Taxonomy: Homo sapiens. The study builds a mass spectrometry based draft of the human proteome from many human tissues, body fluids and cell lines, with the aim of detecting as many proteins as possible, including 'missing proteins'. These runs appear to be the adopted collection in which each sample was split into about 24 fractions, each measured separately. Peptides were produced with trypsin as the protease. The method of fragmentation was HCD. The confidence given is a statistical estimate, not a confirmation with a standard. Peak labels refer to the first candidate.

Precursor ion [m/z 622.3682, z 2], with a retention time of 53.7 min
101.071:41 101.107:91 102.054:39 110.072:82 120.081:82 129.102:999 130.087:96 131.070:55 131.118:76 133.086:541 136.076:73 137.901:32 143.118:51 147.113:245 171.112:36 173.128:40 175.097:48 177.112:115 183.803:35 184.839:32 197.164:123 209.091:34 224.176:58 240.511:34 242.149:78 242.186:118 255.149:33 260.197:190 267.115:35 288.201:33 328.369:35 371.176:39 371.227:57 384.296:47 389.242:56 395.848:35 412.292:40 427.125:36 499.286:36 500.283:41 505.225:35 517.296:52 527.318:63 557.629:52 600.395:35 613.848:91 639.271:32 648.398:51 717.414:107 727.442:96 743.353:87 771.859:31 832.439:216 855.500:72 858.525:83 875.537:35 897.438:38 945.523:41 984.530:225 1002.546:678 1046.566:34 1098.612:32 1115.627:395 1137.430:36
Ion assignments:
| m/z | ion |
|---|---|
| 147.113 | y1+ +K |
| 260.197 | y2+ +L |
| 389.242 | y3+ +E |
| 517.296 | y4+ +Q |
| 717.414 | y6+ +SL |
| 832.439 | y7+ +N[Deamidated] |
| 945.523 | y8+ +I |
| 1002.546 | y9+ +G |
| 1115.627 | y10+ +L |
| 242.186 | b2+ +KL |
| 412.292 | b4+ +GI |
| 527.318 | b5+ +N[Deamidated] |
| 727.442 | b7+ +SL |
| 855.500 | b8+ +Q |
| 984.530 | b9+ +E |
| 129.102 | y1-H2O+ |
| 130.087 | y1-NH3+ |
| 371.227 | y3-H2O+ |
| 499.286 | y4-H2O+ |
| 1098.612 | y10-NH3+ |
| 224.176 | b2-H2O+ |
| 101.107 | a1+ |
| 384.296 | a4+ |
| 613.848 | prec-NH3++ |
| 143.118 | internal LG-CO |
| 171.112 | internal LG |
| 242.149 | internal LQ |
| 101.071 | Imm-Q |
| 102.054 | Imm-E |
Assignment: KLGIN[Deamidated]SLQELK
ID confidence: 0.99
Other candidates: none found
Modifications: deamidation on N5
Calculated monoisotopic mass: 1242.7184 Da
Mass error: +2.8 ppm
Source protein: Tumor protein D52 (TPD52, P55327)
Location: 110-120
Residues whose order the peaks leave open: S6-L7